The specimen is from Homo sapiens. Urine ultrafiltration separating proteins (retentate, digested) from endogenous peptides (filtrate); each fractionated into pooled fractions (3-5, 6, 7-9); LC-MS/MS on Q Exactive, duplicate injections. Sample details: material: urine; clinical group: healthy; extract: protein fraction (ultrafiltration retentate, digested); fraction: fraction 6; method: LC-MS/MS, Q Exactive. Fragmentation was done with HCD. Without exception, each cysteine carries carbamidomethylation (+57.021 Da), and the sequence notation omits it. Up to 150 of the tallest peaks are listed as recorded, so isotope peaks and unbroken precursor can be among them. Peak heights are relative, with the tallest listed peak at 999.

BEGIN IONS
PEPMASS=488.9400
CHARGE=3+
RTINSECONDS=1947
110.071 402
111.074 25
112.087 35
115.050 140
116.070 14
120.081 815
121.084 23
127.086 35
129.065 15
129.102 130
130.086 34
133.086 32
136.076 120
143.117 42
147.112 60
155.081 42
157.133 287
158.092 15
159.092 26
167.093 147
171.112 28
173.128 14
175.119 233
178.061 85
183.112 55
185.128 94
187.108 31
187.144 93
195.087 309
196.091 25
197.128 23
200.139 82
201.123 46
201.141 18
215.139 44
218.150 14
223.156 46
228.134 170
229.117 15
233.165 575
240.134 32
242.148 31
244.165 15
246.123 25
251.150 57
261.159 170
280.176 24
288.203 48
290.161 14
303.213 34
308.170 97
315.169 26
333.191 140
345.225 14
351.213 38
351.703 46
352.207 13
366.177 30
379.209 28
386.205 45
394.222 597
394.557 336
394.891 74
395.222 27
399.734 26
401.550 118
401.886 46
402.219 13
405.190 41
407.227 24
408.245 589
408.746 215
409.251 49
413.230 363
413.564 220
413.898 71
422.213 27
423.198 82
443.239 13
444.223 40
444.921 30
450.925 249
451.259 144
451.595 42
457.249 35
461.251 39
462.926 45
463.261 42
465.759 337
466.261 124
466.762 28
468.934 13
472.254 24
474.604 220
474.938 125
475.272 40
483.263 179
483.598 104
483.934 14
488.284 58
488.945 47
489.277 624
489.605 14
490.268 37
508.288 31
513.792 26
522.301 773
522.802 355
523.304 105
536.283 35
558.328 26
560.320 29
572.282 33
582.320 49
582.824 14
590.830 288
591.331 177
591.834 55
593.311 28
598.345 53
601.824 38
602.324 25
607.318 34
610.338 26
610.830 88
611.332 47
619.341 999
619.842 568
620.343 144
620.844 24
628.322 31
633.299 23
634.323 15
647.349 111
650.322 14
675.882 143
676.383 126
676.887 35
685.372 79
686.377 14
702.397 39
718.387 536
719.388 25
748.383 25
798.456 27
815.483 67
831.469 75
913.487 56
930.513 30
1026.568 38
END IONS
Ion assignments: 175.119 = y1+ +R; 288.203 = y2+ +L; 702.397 = y6+; 351.703 = y6++; 815.483 = y7+ +L; 408.245 = y7++; 930.513 = y8+ +D; 465.759 = y8++; 522.301 = y9++ +L; 590.830 = y10++ +H; 619.341 = y11++ +G; 413.230 = y11+++; 675.882 = y12++ +L; 450.925 = y12+++; 115.050 = b1+ +(carb)-A; 228.134 = b2+ +L; 422.213 = b4+ +GH; 650.322 = b6+ +LD; 158.092 = y1-NH3+; 598.345 = y5-NH3+; 685.372 = y6-NH3+; 798.456 = y7-NH3+; 399.734 = y7-NH3++; 913.487 = y8-NH3+; 457.249 = y8-NH3++; 1026.568 = y9-NH3+; 513.792 = y9-NH3++; 582.320 = y10-NH3++; 610.338 = y11-H2O++; 610.830 = y11-NH3++; 200.139 = a2+; 394.222 = a4+; 483.263 = precursor-NH3+++; 143.117 = internal LG-CO; 167.093 = internal GH-CO; 171.112 = internal LG; 173.128 = internal LS-CO; 183.112 = internal LS-H2O; 195.087 = internal GH; 201.123 = internal LS; 223.156 = internal HL-CO; 229.117 = internal LD; 251.150 = internal HL; 308.170 = internal LGH; 366.177 = internal HLD; 423.198 = internal GHLD; 110.071 = imm H; 112.087 = imm R-NH3; 111.074 = imm H M+1; 196.091 = internal GH M+1; 201.141 = a2+ M+1; 352.207 = y6++ M+1; 395.222 = a4+ M+1; 408.746 = y7++ M+1; 409.251 = y7++ M+2; 413.564 = y11+++ M+1; 413.898 = y11+++ M+2; 451.259 = y12+++ M+1; 451.595 = y12+++ M+2; 466.261 = y8++ M+1; 466.762 = y8++ M+2; 483.598 = precursor-NH3+++ M+1; 483.934 = precursor-NH3+++ M+2; 522.802 = y9++ M+1; 523.304 = y9++ M+2; 582.824 = y10-NH3++ M+1; 591.331 = y10++ M+1; 591.834 = y10++ M+2; 611.332 = y11-NH3++ M+1; 619.842 = y11++ M+1; 620.343 = y11++ M+2; 620.844 = y11++ M+3; 676.383 = y12++ M+1; 676.887 = y12++ M+2; 686.377 = y6-NH3+ M+1
Peptide: (carb)-ALGHLDLSGNRLR, near certain
Mods: carbamylation on the N-terminus
Chemical formula: C61H105N23O19
Precursor mass error: +1.7 ppm
From protein: Leucine-rich alpha-2-glycoprotein (LRG1, P02750)
Location: 165-177
Neutral mass: 1463.798 Da